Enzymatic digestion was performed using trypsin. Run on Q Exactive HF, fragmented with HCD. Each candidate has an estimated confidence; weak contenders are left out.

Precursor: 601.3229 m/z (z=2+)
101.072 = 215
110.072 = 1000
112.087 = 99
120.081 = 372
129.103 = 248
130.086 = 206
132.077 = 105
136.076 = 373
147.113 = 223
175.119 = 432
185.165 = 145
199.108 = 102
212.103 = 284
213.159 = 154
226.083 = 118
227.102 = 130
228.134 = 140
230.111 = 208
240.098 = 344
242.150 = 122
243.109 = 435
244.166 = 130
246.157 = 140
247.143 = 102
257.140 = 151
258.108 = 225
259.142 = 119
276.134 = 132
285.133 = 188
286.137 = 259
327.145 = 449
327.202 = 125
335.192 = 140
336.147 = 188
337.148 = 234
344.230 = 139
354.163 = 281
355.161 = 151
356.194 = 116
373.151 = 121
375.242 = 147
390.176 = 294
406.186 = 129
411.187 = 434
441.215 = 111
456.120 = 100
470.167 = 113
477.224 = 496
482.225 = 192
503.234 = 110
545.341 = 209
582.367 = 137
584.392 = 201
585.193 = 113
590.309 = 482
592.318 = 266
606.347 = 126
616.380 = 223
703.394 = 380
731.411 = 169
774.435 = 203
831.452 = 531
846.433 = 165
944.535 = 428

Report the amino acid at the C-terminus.
Residue: arginine (R).

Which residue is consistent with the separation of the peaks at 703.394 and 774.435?
Subtraction gives 71.041, which matches the residue mass of alanine (A) (71.037).

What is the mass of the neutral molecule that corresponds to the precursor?
Take the m/z, subtract 1.00728, multiply what remains by 2, and you get 1200.631 Da.

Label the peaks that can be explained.
175.119 y1 +R, 406.186 y3 +AC[Carbamidomethyl], 477.224 y4 +A, 590.309 y5 +I, 703.394 y6 +L, 774.435 y7 +A, 831.452 y8 +G, 944.535 y9 +L, 258.108 b2 +QE, 240.098 b2-H2O, 354.163 b3-NH3, 411.187 b4-NH3, 482.225 b5-NH3, 101.072 a1, 230.111 a2, 592.318 p-H2O^2, 242.150 internal LGA, 112.087 immonium R-NH3

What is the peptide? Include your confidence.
{"QELGALIAAC[Carbamidomethyl]R": "firm"}

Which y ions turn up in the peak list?
y1, y3, y4, y5, y6, y7, y8 and y9.

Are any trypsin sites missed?
Zero missed sites.